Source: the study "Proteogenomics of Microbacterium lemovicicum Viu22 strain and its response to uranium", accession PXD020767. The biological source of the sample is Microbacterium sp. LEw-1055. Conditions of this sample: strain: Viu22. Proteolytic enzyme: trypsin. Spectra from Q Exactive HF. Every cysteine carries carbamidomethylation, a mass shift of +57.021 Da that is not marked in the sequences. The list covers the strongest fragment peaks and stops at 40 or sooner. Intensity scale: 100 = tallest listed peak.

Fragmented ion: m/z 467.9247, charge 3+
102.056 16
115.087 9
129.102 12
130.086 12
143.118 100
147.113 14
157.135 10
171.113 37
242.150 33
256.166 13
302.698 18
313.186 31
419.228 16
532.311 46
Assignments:
| m/z | ion |
|---|---|
| 147.113 | y1 +K |
| 419.228 | y4 +NSA |
| 532.311 | y5 +L |
| 171.113 | b2 +AV |
| 242.150 | b3 +A |
| 313.186 | b4 +A |
| 129.102 | y1-H2O |
| 130.086 | y1-NH3 |
| 143.118 | a2 |
| 256.166 | internal-AAI |
| 102.056 | E immonium |
Peptide call: AVAAISDELLNSAK
Match probability: 0.90
Modifications: none
Elemental formula: C60H104N16O22
Calculated monoisotopic mass: 1400.7511 Da
Mass error: +0.8 ppm
Intensity explained: 90%
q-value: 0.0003